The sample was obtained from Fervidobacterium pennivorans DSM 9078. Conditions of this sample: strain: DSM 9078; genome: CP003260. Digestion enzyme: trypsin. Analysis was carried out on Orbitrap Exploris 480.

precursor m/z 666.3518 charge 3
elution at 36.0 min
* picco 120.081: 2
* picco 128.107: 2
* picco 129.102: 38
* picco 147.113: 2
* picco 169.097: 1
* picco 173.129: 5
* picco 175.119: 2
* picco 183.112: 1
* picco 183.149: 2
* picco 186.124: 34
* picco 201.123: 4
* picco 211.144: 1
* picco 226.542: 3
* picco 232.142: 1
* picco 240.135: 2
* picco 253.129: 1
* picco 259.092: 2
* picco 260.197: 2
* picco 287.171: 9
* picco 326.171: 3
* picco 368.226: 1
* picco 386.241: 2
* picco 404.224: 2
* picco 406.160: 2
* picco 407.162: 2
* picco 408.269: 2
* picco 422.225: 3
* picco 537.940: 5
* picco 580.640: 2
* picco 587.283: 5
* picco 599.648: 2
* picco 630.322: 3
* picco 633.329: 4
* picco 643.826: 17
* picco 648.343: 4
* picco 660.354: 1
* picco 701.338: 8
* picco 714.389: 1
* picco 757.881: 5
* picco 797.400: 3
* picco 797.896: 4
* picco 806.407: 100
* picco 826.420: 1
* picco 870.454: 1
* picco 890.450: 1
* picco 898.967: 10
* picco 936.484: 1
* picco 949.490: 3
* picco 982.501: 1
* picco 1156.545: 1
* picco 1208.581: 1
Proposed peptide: VTGKPLDLGGSEGRPEATGR (prob. 99%)
Modified residues: none
Elemental formula: C83H141N27O30
Error: -0.1 ppm
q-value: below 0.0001
Source protein: Glutamate dehydrogenase (Ferpe_1357, H9UD41)
Organism: Fervidobacterium pennivorans
Measured neutral mass: 1996.034 Da
Peptide ends: one end was not made by the enzyme
Order not fixed by the main ion series: G9-E12, G13-R14, P15-E16, A17-T18
Peaks accounted for: 173.129 a2, 175.119 y1, 183.112 b2-H2O, 183.149 internal PL-CO, 186.124 internal GK, 201.123 b2, 211.144 internal PL, 232.142 y2, 240.135 b3-H2O, 287.171 internal TGK, 326.171 internal PLD, 368.226 b4-H2O, 386.241 b4, 404.224 y4, 422.225 y8²⁺, 580.640 y17³⁺, 587.283 y12²⁺, 599.648 y18³⁺, 630.322 y6, 633.329 y19³⁺, 643.826 y13²⁺, 660.354 prec-H2O³⁺, 701.338 y14²⁺, 757.881 y15²⁺, 797.896 y16-NH3²⁺, 806.407 y16²⁺, 826.420 y8-NH3, 870.454 y17²⁺, 890.450 y18-NH3²⁺, 898.967 y18²⁺, 949.490 y19²⁺